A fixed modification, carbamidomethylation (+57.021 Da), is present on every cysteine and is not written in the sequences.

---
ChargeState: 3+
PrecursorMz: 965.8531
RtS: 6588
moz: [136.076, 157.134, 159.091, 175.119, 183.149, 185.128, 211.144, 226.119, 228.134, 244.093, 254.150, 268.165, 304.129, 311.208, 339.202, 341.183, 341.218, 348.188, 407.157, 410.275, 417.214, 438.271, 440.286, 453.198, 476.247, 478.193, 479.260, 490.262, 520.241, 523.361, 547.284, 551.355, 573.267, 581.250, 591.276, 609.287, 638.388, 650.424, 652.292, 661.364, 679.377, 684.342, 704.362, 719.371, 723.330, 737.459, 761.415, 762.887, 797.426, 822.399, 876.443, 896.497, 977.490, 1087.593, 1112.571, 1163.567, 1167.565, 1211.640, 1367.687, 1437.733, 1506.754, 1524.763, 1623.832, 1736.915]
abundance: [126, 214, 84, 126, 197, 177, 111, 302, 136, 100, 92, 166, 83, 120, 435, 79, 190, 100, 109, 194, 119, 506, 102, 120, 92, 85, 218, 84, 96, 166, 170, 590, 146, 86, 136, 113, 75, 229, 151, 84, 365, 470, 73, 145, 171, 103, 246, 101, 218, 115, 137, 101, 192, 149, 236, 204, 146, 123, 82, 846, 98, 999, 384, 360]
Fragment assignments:
| m/z | ion |
|---|---|
| 348.19 | y3 +SNK |
| 476.25 | y4 +Q |
| 547.28 | y5 +A |
| 684.34 | y6 +H |
| 797.43 | y7 +I |
| 896.50 | y8 +V |
| 1112.57 | y10 +SE |
| 1211.64 | y11 +V |
| 1437.73 | y13 +PE |
| 719.37 | y13²⁺ |
| 1524.76 | y14 +S |
| 762.89 | y14²⁺ |
| 1623.83 | y15 +V |
| 1736.92 | y16 +L |
| 1087.59 | y21²⁺ |
| 185.13 | b2 +AL |
| 609.29 | b6 |
| 1506.75 | y14-H2O |
| 254.15 | b3-H2O |
| 341.18 | b4-H2O |
| 591.28 | b6-H2O |
| 704.36 | b7-H2O |
| 157.13 | a2 |
| 183.15 | int(LP-CO) |
| 211.14 | int(LP) |
| 228.13 | int(GAV) |
| 268.17 | int(PIG) |
| 339.20 | int(PIGA) |
| 341.22 | int(IGAV) |
| 438.27 | int(PIGAV) |
| 479.26 | int(EVIH) |
| 551.36 | int(PIGAVL) |
| 136.08 | imm(Y) |
ID: ALSSSYLPIGAVLVSPEVSEVIHAQSNK
Conf.: confident
Modified residues: none; Elemental formula: C129H211N33O42; Error: -0.5 ppm; Share of listed intensity explained: 65%; Backbone bonds with an ion: 15 of 27; From protein: Aminotransferase y4uB (KK1_021684, A0A151TM08); Location: 349-376; Organism: Cajanus cajan; Order taken from the database: A1-L2, S3-Y6, P8-V12, P16-E17, S19-E20, S26-K28

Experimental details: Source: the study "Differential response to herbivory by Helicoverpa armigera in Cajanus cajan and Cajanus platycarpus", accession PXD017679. This one is from Cajanus cajan. Conditions of this sample: material: leaf. Proteins were cut into peptides with trypsin. Run on Q Exactive HF.